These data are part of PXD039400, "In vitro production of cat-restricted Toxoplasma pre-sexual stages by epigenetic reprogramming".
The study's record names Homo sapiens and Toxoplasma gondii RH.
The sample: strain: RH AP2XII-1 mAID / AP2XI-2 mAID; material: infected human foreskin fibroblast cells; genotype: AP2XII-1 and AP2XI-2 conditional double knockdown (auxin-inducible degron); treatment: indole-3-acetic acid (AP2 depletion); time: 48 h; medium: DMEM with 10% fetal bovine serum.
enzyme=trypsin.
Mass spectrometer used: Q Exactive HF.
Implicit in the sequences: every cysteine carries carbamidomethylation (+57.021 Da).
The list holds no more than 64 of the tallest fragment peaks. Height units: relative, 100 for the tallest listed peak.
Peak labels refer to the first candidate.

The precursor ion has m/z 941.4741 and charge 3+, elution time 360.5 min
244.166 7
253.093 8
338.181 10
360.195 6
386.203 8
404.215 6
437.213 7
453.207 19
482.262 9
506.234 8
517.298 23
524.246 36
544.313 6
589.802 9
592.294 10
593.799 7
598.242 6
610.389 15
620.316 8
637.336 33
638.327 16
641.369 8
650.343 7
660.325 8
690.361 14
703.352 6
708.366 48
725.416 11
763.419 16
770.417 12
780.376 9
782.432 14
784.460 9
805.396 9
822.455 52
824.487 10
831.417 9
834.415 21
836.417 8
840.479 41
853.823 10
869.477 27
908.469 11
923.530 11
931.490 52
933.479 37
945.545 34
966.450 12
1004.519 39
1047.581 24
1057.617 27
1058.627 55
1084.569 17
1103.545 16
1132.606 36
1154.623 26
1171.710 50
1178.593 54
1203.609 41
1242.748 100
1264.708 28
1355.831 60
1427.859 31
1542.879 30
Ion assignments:
y5	592.294
y7 +EI	834.415
y8 +V	933.479
y9 +A	1004.519
y11 +AQ	1203.609
b3 +VM[Oxidation]I	360.195
b5 +LA	544.313
y6-CH4SO	641.369
y7-CH4SO	770.417
y11-NH3++	593.799
Best match: VM[Oxidation]ILATDGLWDVMSAAQAVEIAM[Oxidation]QAR (probable)
Molecular formula: C121H200N32O39S3
Calculated monoisotopic mass: 2821.3813 Da
Precursor error: +6.8 ppm
Bonds covered: 7 of 25
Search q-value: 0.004
Source protein: Serine-threonine phosophatase 2C (BN1205_023920, A0A0F7UXX2)
Species: Toxoplasma gondii
Measured neutral mass: 2821.400 Da
Residues the ladder does not order: V1-I3, L4-A5, T6-A15, A16-Q17, E20-I21, A22-R26